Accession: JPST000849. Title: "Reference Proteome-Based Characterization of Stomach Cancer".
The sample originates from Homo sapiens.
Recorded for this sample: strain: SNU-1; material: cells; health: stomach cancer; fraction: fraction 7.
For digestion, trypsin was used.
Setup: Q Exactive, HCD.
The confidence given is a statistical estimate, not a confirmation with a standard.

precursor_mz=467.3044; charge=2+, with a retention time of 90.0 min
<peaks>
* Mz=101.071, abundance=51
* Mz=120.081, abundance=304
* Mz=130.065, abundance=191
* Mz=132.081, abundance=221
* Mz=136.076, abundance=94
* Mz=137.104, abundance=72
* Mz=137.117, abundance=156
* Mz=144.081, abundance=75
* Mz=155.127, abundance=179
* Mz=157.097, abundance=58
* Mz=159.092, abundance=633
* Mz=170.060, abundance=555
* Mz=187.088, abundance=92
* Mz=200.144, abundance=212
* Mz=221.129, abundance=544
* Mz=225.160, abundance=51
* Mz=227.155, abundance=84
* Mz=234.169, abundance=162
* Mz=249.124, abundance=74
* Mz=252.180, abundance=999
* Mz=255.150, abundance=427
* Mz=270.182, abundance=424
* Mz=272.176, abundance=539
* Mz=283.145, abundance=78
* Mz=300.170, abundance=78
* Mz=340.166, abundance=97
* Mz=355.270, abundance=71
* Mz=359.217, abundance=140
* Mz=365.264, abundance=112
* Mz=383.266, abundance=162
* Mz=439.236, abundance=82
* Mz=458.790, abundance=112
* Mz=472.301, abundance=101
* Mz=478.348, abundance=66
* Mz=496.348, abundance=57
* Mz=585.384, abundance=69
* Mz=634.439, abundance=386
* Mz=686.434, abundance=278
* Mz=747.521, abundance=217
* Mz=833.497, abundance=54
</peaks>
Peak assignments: 155.127 (y1 +K[Label:13C(6)15N(2)]); 252.180 (y2 +P); 365.264 (y3 +L); 478.348 (y4 +L); 634.439 (y6 +GV); 747.521 (y7 +L); 300.170 (b2 +WL); 137.117 (y1-H2O); 234.169 (y2-H2O); 272.176 (a2); 458.790 (precursor-NH3 2+); 270.182 (LGV internal); 383.266 (LGVL internal); 159.092 (immonium W)
Putative peptide: WLGVLLPK[Label:13C(6)15N(2)]
Confidence: secure
Not ruled out: none close
Calculated monoisotopic mass: 932.5939 Da; Mass error: +0.4 ppm; Intensity explained: 51%; Backbone bonds with an ion: 6 of 7; From protein: Beta-galactosidase (GLB1, P16278); Location: 161-168; Taxon: Homo sapiens; Observed mass: 932.594 Da